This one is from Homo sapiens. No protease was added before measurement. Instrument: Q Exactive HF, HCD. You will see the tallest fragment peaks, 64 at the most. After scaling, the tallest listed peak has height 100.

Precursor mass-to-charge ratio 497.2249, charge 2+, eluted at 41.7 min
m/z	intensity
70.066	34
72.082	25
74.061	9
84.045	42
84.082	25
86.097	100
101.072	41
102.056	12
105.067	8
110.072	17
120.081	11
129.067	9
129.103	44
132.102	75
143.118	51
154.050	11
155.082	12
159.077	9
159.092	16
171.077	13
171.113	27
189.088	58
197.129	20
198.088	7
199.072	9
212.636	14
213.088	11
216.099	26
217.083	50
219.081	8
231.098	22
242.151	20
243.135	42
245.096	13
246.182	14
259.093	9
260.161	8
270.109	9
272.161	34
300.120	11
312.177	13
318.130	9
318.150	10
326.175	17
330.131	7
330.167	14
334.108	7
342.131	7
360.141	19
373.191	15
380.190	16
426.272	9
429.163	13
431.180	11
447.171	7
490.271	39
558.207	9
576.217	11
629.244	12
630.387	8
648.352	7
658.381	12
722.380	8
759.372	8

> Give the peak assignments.
132.10 y1
260.16 y2
217.08 b2
318.13 b3
447.17 b4
576.22 b5
242.15 y2-H2O
243.14 y2-NH3
330.17 y3-NH3
199.07 b2-H2O
300.12 b3-H2O
429.16 b4-H2O
558.21 b5-H2O
629.24 b6-H2O
189.09 a2
330.13 internal EEA
342.13 internal ETE-H2O
360.14 internal ETE
431.18 internal TEEA
74.06 imm T
84.05 imm E-H2O
86.10 imm L/I
101.07 imm Q
102.06 imm E

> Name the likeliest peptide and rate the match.
SETEEASQL, probability 0.99

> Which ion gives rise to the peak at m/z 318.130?
m/z 318.130, ion b3, the first 3 residues (SET), charge 1+.

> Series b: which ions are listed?
b2, b3, b4 and b5.

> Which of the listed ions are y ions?
y1 and y2.

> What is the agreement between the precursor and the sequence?
Calculation gives m/z 497.2222, hence an error of +5.4 ppm.